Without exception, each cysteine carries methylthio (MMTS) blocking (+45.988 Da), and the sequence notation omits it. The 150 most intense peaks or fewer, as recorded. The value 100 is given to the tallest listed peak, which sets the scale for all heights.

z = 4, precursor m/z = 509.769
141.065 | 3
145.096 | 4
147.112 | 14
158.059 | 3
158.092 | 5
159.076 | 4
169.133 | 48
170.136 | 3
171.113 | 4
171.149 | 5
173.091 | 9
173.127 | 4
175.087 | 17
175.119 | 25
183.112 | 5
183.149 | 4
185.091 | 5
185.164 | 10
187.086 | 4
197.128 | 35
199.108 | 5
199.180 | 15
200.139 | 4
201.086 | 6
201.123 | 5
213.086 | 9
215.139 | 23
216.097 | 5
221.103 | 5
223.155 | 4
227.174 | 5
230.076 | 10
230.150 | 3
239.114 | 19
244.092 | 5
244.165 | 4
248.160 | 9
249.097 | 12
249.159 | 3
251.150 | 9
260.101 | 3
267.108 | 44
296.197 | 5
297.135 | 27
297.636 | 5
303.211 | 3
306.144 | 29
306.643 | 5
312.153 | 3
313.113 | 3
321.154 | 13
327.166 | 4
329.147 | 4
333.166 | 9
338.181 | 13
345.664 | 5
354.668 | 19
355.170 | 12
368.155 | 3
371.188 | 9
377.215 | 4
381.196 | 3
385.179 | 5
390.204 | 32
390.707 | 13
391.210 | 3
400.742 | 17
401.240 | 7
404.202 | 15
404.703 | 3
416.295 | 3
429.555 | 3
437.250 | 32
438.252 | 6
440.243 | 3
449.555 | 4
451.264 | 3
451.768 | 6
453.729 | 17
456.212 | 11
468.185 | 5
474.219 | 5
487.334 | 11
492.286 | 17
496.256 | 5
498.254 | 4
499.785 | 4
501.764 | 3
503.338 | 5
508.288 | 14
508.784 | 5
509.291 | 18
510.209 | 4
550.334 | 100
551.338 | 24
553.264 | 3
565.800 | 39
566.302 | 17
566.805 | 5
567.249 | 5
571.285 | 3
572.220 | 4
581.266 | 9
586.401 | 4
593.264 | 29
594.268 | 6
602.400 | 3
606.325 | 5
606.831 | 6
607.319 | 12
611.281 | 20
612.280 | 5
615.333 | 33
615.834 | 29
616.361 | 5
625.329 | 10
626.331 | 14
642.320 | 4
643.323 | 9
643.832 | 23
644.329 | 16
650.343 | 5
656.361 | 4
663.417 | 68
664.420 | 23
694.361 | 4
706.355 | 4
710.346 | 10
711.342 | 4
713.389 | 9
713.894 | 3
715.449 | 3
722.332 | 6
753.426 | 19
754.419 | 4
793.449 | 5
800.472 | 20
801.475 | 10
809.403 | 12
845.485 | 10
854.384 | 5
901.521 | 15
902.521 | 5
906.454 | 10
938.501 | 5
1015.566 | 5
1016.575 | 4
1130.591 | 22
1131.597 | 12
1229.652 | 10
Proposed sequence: HETKDPVVN(+0.98)NTHIIVYR (fairly confident); alternatively HETKDPVVNN(+0.98)THIIVYR (doubtful)
The site of the modification is ambiguous.
PTMs: deamidation on N9
Molecular formula: C90H142N26O28
Explained intensity: 62%
Backbone bonds with an ion: 14 of 16
Source protein: Inorganic phosphate transporter PHO86 (PHO86, P46956)
Stretches of unproven order: H1-E2, K4-D5
Peak annotations, taking the likeliest candidate: y1 175.119, y2 338.181, y3 437.250, y4 550.334, y5 663.417, y6 800.472, y6++ 400.742, y7 901.521, y7++ 451.264, y8 1015.566, y9 1130.591, y9++ 565.800, y10 1229.652, y10++ 615.333, y12++ 713.389, b2 267.108, b3 368.155, b5 611.281, b5++ 306.144, b6++ 354.668, b7++ 404.202, y1-NH3 158.092, y2-NH3 321.154, y10-H2O++ 606.325, y11-NH3++ 656.361, b2-H2O 249.097, b5-H2O 593.264, b5-H2O++ 297.135, b6-H2O++ 345.664, a2 239.114, int PV-CO 169.133, int DP-CO 185.091, int PV 197.128, int II-CO 199.180, int DP 213.086, int NT 216.097, int HI-CO 223.155, int II 227.174, int N(+0.98)N 230.076, int TK 230.150, int HI 251.150, int PVV 296.197, int DPV 312.153, int VN(+0.98)N 329.147, int N(+0.98)NTH 468.185, int ETKD 474.219, int PV-CO isotope 170.136, b5-H2O++ isotope 297.636, b5++ isotope 306.643, b6++ isotope 355.170, y6++ isotope 401.240, b7++ isotope 404.703, y3 isotope 438.252, y4 isotope 551.338, y9++ isotope 566.302, y9++ 2nd isotope 566.805, b5-H2O isotope 594.268, y10-H2O++ isotope 606.831, b5 isotope 612.280, y10++ isotope 615.834, y5 isotope 664.420, y12++ isotope 713.894, y6 isotope 801.475, y7 isotope 902.521, y8 isotope 1016.575, y9 isotope 1131.597

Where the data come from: Material from Saccharomyces cerevisiae was analysed. Experimental condition: material: whole cell lysate, affinity pulldown eluate; medium: YPD; time: mid-exponential phase. Digestion: trypsin. Data acquired on Q Exactive.